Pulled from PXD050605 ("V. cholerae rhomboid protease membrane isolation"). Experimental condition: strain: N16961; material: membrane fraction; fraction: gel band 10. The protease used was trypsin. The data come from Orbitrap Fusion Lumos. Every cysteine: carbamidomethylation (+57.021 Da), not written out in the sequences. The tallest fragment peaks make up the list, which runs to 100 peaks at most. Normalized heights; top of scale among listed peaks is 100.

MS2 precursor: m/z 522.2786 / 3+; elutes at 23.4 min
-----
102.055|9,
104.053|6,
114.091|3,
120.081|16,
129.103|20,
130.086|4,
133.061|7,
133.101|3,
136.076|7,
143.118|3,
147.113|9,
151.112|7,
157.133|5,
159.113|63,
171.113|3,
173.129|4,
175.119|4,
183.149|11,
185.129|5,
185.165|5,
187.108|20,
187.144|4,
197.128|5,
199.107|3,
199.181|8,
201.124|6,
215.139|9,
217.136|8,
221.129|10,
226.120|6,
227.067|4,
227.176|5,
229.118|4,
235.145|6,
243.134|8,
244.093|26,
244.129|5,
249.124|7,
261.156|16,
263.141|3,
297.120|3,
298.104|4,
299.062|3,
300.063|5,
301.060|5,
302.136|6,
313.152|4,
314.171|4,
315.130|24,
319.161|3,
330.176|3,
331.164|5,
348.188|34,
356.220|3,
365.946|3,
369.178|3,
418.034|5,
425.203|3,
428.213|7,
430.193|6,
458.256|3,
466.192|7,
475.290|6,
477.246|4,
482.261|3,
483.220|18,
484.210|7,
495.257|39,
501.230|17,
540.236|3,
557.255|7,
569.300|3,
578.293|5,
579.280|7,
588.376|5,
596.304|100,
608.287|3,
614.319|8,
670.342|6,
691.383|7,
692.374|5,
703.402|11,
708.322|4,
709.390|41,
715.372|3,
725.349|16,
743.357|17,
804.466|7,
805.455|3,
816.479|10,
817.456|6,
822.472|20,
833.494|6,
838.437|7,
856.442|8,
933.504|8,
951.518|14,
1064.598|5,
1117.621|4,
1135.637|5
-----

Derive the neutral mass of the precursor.
1563.814 Da. Working: subtract the proton mass 1.00728 from the m/z, then multiply by 3.

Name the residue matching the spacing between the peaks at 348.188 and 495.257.
Peak-to-peak difference 147.069; matches phenylalanine (F), residue mass 147.068.

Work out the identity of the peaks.
y1 +K = 147.113; y2 +N = 261.156; y3 +S = 348.188; y4 +F = 495.257; y5 +T = 596.304; y6 +L = 709.390; y7 +L = 822.472; y8 +E = 951.518; y9 +L = 1064.598; y10 +A = 1135.637; b2 +SV = 187.108; b3 +D = 302.136; b4 +Q = 430.193; b5 +A = 501.230; b6 +L = 614.319; b7 +E = 743.357; b8 +L = 856.442; y1-18 = 129.103; y1-17 = 130.086; y2-17 = 244.129; y3-18 = 330.176; y3-17 = 331.164; y4-18 = 477.246; y5-18 = 578.293; y5-17 = 579.280; y6-18 = 691.383; y7-18 = 804.466; y8-18 = 933.504; y10-18 = 1117.621; b5-18 = 483.220; b7-18 = 725.349; b8-18 = 838.437; a2 = 159.113; internal AL-28 = 157.133; internal AL = 185.129; internal LT-28 = 187.144; internal LT-18 = 197.128; internal LL-28 = 199.181; internal LT = 215.139; internal TF-28 = 221.129; internal LL = 227.176; internal LE = 243.134; internal DQ = 244.093; internal TF = 249.124; internal ALE = 314.171; internal DQA = 315.130; internal LEL = 356.220; internal DQAL = 428.213; internal LLTF = 475.290; E immonium = 102.055; F immonium = 120.081

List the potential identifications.
SVDQALELLTFSNK
Estimated confidence: confident

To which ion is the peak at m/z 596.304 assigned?
Peak m/z 596.304 -> y5: the last 5 residues (TFSNK), charge 1+.